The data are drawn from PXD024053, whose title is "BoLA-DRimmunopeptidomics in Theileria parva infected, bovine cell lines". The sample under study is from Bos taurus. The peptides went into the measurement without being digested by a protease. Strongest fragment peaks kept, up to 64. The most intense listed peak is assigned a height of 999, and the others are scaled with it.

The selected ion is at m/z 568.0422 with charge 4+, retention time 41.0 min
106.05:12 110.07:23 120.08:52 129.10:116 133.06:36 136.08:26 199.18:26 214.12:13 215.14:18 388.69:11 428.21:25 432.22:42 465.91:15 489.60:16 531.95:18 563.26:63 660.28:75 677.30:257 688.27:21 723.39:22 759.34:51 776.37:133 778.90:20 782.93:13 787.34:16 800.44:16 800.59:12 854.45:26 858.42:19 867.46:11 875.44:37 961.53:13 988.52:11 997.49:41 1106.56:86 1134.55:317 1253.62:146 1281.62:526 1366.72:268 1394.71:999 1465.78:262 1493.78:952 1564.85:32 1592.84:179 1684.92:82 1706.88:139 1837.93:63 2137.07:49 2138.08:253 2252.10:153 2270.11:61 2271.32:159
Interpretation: PKYREWHHFLVVNMKGNN
Confidence in the match: very likely
Mods: none
Calculated mass: 2268.1375 Da
Precursor error: +1.0 ppm
Explained intensity: 81%
Cleavages seen: 9 of 17
Observed mass: 2268.140 Da
Peak identities:
imm. H: 110.07
imm. F: 120.08
y1: 133.06
imm. Y: 136.08
internal VN: 214.12
y7^2: 388.69
y4: 432.22
y5: 563.26
y6-17: 660.28
y6: 677.30
y7-17: 759.34
y7: 776.37
y8-17: 858.42
y8: 875.44
y9: 988.52
b7: 997.49
a8: 1106.56
b8: 1134.55
a9: 1253.62
b9: 1281.62
a10: 1366.72
b10: 1394.71
a11: 1465.78
b11: 1493.78
a12: 1564.85
b12: 1592.84
b13: 1706.88
b14: 1837.93
b17: 2137.07